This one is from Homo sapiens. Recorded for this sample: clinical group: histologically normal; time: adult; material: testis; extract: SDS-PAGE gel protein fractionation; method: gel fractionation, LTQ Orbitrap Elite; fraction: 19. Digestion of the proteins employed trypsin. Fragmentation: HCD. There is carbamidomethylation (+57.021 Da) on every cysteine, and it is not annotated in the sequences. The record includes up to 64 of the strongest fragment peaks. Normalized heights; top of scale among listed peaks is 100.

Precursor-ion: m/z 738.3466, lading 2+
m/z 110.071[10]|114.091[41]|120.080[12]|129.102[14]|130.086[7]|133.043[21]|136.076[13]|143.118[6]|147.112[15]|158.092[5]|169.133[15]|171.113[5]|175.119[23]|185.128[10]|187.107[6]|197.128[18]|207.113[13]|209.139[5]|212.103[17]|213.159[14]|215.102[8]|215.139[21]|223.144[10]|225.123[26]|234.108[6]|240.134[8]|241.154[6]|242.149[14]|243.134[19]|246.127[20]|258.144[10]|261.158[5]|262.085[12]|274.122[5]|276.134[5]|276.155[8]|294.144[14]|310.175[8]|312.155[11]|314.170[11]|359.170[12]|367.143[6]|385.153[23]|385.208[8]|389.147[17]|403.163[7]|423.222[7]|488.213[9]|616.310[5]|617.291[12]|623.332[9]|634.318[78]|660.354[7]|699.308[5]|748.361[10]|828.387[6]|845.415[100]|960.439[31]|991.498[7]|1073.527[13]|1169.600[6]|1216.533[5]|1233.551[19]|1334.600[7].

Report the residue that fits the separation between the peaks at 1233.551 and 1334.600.
The peaks are 101.049 apart, matching threonine (T) with residue mass 101.048.

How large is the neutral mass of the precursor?
The value is 1474.679 Da, the product of (m/z − 1.00728) and 2.

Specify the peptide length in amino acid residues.
12 residues long.

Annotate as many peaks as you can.
a1: 114.091
imm F: 120.080
y1-H2O: 129.102
y1-NH3: 130.086
imm C(cam): 133.043
y1: 147.112
int(PN): 212.103
a2: 215.139
b2-H2O: 225.123
b2: 243.134
int(CI-CO): 246.127
y2-H2O: 258.144
int(TC): 262.085
int(CI): 274.122
y2: 276.155
int(PNF): 359.170
b3-H2O: 385.153
int(CID): 389.147
b3: 403.163
y3: 423.222
int(PNFE): 488.213
y5-H2O: 616.310
y5: 634.318
int(PNPNFE): 699.308
y6: 748.361
y7-NH3: 828.387
y7: 845.415
y8: 960.439
y9: 1073.527
y10-NH3: 1216.533
y10: 1233.551
y11: 1334.600

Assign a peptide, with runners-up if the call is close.
[+42.0106]-VTCIDPNPNFEK 99%

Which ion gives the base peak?
m/z 845.415 is y7: the last 7 residues (PNPNFEK), charge 1+.

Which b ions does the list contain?
b2 and b3.